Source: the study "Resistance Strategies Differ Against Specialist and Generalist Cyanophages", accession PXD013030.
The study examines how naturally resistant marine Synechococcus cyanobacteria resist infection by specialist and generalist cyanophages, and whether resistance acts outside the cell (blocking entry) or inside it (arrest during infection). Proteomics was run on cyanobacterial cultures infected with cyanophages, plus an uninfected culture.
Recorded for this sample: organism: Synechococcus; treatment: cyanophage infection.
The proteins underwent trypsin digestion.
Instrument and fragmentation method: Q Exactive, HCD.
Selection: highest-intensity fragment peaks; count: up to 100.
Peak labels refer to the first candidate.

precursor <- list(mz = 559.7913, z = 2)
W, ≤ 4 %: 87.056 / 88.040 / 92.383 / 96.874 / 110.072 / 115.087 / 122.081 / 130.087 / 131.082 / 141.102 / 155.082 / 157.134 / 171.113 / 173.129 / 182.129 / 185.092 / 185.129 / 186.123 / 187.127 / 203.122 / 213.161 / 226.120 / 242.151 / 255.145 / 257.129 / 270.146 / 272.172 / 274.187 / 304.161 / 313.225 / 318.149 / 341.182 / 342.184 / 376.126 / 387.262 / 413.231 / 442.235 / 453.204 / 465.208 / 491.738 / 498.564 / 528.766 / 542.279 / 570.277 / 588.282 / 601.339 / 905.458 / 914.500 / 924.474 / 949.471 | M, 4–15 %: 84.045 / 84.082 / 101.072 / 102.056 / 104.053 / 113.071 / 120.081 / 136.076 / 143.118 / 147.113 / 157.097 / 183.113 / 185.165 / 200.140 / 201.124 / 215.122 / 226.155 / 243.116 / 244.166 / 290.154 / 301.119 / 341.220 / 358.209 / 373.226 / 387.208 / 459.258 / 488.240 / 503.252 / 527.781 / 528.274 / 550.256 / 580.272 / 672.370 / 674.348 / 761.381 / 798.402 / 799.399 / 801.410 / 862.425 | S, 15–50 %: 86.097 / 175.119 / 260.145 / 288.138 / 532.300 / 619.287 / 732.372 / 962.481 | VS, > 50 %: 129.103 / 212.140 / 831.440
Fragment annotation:
84.08 Imm-K-17
86.10 Imm-L/I
87.06 Imm-N
104.05 Imm-M
129.10 a1
130.09 y1-17
147.11 y1
157.10 b1
185.17 int VI-28
213.16 int VI
226.16 y2-18
244.17 y2
260.15 a2
288.14 b2
341.18 y3-17
358.21 y3
387.21 b3
442.24 y4-17
459.26 y4
619.29 y5
732.37 y6
831.44 y7
962.48 y8
Rank 1: [Carbamidomethyl]-VMVIC[Carbamidomethyl]TNPK [85%]
Chemical formula: C47H83N13O14S2 | Theoretical neutral mass: 1117.5624 Da | Precursor error: +5.1 ppm | Intensity explained: 50% | Measured neutral mass: 1117.568 Da | Residues whose order the peaks leave open: none